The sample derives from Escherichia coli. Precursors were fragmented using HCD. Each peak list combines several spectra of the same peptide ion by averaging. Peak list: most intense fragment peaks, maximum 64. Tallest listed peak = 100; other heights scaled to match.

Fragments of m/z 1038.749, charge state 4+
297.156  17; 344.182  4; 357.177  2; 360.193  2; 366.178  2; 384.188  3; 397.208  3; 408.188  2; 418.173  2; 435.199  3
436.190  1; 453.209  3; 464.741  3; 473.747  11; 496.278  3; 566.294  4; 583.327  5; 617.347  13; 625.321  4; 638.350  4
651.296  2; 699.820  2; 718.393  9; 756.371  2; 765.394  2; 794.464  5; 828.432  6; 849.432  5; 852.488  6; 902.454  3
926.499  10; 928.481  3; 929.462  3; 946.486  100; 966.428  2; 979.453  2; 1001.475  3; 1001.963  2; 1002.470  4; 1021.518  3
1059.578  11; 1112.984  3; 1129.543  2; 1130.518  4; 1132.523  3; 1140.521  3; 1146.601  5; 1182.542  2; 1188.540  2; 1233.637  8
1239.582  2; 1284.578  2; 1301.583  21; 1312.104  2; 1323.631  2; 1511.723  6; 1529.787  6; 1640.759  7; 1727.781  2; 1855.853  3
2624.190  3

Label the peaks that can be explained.
y(5) (617.347) | y(6) (718.393) | y(7) (849.432) | y(8) (946.486) | y(8)^2 (473.747) | y(9) (1059.578) | y(10) (1146.601) | y(11) (1233.637) | y(14) (1529.787) | y(14)^2 (765.394) | b(4) (357.177) | b(9) (1001.475) | b(10) (1130.518) | b(12) (1301.583) | b(12)^2 (651.296) | b(13)^2 (699.820) | b(14) (1511.723) | b(14)^2 (756.371) | b(15) (1640.759) | b(16) (1727.781) | b(17) (1855.853) | b(18)^2 (1001.963) | b(20)^2 (1140.521) | b(23)^2 (1312.104) | y(8)-H2O (928.481) | y(8)-NH3 (929.462) | y(8)-H2O^2 (464.741) | b(21)-NH3^2 (1182.542) | int PAQ (297.156) | int TLE (344.182) | int PAQS (384.188) | b(18)^2 isotope (1002.470)

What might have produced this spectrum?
{"GDALEMLDREGNPIESQFNYTLEPAQSSLPMTPMTLR": 0.99}

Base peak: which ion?
m/z 946.486 is due to y(8), that is, the last 8 residues (PMTPMTLR), charge 1+.